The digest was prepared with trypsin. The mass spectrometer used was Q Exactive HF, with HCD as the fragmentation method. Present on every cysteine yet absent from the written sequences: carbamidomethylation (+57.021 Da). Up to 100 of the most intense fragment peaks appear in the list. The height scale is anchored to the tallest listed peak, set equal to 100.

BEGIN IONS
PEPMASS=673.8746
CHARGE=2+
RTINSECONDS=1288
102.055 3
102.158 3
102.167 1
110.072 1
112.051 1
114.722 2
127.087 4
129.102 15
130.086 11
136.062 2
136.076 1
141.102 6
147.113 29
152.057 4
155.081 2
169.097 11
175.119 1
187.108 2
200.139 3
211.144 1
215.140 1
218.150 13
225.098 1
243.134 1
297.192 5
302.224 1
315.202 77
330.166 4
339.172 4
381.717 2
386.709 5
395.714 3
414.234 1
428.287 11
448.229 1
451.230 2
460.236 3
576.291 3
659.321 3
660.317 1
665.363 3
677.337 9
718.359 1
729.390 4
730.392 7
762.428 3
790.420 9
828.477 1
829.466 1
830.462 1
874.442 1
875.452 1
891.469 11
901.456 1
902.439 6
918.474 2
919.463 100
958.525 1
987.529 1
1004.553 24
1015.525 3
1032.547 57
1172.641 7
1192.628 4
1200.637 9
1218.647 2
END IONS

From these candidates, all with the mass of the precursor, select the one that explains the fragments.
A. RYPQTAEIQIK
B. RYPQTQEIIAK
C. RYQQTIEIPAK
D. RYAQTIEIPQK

C, RYQQTIEIPAK. Matches among the b and y ions: 2 for A, 3 for B, 14 for C and 3 for D.

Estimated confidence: 99%
Labelled peaks:
b7 919.463
y3 315.202
b8 1032.547
y1 147.113
a8 1004.553
y1-H2O 129.102
y2 218.150
y4 428.287
int PA 169.097
y1-NH3 130.086
a7 891.469
b5 677.337
b6 790.420
b10 1200.637
y10-H2O 1172.641
b7-NH3 902.439
int PA-CO 141.102
y3-H2O 297.192
b6-H2O²⁺ 386.709
b5²⁺ 339.172
b5-H2O²⁺ 330.166
immonium E 102.055
y2-H2O 200.139
a6 762.428
precursor-NH3²⁺ 665.363
b5-H2O 659.321
b6²⁺ 395.714
b7²⁺ 460.236
b4 576.291
b8-NH3 1015.525
b7-H2O²⁺ 451.230
b3 448.229
int IE 243.134
int IP 211.144
b5-NH3 660.317
immonium Y 136.076
int TI 215.140
b7-H2O 901.456